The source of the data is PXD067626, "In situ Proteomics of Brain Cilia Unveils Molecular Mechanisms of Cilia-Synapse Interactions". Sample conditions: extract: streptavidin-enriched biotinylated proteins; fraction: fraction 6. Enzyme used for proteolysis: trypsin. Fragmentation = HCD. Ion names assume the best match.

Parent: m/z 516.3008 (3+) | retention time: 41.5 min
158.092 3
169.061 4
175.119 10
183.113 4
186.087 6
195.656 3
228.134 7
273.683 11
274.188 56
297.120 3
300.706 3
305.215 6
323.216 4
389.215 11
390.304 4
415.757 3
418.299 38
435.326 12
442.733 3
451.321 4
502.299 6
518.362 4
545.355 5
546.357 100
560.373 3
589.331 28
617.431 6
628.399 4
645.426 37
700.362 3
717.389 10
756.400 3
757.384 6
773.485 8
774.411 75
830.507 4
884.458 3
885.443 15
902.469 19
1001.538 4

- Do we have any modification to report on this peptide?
  Yes. To be listed: a TMTpro tag on the N-terminus.

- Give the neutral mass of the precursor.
  Neutral mass = 3 × (m/z − 1.00728) = 1545.881 Da.

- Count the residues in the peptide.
  11 residues.

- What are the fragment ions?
  y1 +R (175.119), y2 +V (274.188), y3 +D (389.215), y4 +I (502.299), y5 +S (589.331), y6 +Q (717.389), y7 +G (774.411), y8 +Q (902.469), y9 +V (1001.538), b1 +[TMTpro]-L (418.299), b2 +Q (546.357), b3 +V (645.426), b4 +Q (773.485), b5 +G (830.507), y1-NH3 (158.092), y6-NH3 (700.362), y7-H2O (756.400), y7-NH3 (757.384), y8-H2O (884.458), y8-NH3 (885.443), y8-H2O^2 (442.733), b3-NH3 (628.399), a1 (390.304), a2 (518.362), a3 (617.431), internal-QG (186.087), internal-QV (228.134), cleaved tag (305.215)

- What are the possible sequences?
  #1 [TMTpro]-LQVQGQSIDVR: 0.99

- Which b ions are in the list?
  b1, b2, b3, b4 and b5.

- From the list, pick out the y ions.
  y1, y2, y3, y4, y5, y6, y7, y8 and y9.

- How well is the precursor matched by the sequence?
  Calc. m/z 516.3006, error +0.4 ppm.

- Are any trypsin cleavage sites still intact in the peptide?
  No site was missed.